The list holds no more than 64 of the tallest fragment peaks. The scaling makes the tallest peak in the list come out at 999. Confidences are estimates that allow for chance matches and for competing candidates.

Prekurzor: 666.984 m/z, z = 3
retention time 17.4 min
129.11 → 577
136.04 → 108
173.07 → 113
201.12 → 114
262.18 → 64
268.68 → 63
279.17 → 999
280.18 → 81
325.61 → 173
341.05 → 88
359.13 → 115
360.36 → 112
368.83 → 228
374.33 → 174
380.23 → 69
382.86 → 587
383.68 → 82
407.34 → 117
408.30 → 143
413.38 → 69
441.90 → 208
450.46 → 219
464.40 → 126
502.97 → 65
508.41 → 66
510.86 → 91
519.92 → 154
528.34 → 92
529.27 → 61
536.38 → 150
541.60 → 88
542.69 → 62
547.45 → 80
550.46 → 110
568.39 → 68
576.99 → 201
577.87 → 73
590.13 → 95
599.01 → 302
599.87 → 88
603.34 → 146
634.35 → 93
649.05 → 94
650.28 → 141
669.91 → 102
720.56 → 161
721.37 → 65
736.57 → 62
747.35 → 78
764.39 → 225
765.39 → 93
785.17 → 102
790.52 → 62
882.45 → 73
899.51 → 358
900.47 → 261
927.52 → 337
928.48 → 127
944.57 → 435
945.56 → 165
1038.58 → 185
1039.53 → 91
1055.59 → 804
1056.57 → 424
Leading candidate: AEETETAAPPPDKDRESR, probability 0.99
PTMs: none; Elemental formula: C81H131N25O34; Calculated monoisotopic mass: 1997.9290 Da; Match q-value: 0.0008; Protein's organism: Mus musculus; Stretches of unproven order: A1-E2, E3-T4, T6-A7, P10-D12, K13-D14, R15-E16, S17-R18
Peak annotations:
173.07 → a2
201.12 → b2
262.18 → y2
441.90 → b9-H2O^2+
547.45 → y4
550.46 → y9^2+
599.01 → y10^2+
634.35 → y11^2+
720.56 → y13^2+
785.17 → y14^2+
790.52 → y6
882.45 → b9-H2O

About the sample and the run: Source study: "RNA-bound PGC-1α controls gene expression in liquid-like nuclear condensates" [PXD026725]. Sample origin: Mus musculus. Proteolytic enzyme: trypsin. The fragment scans are low resolution (about ±0.5 m/z).